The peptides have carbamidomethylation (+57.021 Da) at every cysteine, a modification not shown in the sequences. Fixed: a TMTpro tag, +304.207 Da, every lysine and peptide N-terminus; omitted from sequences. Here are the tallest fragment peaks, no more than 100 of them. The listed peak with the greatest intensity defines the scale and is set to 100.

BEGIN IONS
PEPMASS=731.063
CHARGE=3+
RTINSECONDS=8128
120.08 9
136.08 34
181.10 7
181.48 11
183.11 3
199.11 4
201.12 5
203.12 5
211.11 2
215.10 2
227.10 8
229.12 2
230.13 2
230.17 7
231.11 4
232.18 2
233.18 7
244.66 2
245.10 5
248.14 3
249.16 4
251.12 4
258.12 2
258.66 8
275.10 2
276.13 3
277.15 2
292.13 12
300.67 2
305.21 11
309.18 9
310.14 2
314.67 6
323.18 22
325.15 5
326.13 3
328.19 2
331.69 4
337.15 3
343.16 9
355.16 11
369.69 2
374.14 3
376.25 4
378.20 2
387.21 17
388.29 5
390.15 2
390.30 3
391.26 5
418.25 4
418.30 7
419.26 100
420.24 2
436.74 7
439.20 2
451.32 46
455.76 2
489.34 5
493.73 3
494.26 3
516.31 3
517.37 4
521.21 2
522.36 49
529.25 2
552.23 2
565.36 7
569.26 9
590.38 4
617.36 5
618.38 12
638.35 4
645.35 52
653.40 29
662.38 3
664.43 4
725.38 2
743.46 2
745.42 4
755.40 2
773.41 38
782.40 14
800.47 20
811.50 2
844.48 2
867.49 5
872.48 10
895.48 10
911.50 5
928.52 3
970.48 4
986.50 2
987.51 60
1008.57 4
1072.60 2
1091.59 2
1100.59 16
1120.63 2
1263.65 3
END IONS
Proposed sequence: NPEQVDLYQFMAK, probability 0.99
Modifications: only the fixed ones
Molecular formula: C87[13C]14H157N19[15N]4O28S
Share of listed intensity explained: 68%
Bond coverage: 12 of 12
Neutral mass: 2190.167 Da
Annotation: y1+ = 451.32, y2+ = 522.36, y3+ = 653.40, y4+ = 800.47, y5+ = 928.52, y6+ = 1091.59, b1+ = 419.26, b2+ = 516.31, b3+ = 645.35, b4+ = 773.41, b5+ = 872.48, b6+ = 987.51, b7+ = 1100.59, b8+ = 1263.65, y5-NH3+ = 911.50, b4-H2O+ = 755.40, b6-NH3+ = 970.48, a1+ = 391.26, a3+ = 617.36, a4+ = 745.42, a5+ = 844.48, a7+ = 1072.60, internal-PE-CO = 199.11, internal-DL-CO = 201.12, internal-VD = 215.10, internal-PE = 227.10, internal-DL = 229.12, internal-QF-CO = 248.14, internal-LY-CO = 249.16, internal-QF = 276.13, internal-LY = 277.15, internal-YQ = 292.13, internal-VDL = 328.19, internal-PEQ-H2O = 337.15, internal-QVD = 343.16, internal-PEQ = 355.16, internal-YQF = 439.20, internal-PEQVD = 569.26, imm. F = 120.08, imm. Y = 136.08, intact tag = 305.21

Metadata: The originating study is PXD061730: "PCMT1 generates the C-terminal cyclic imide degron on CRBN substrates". The study covers Homo sapiens and Mus musculus. The enzyme used for digestion was trypsin. Fragmentation was carried out by HCD, with Orbitrap Eclipse as the instrument.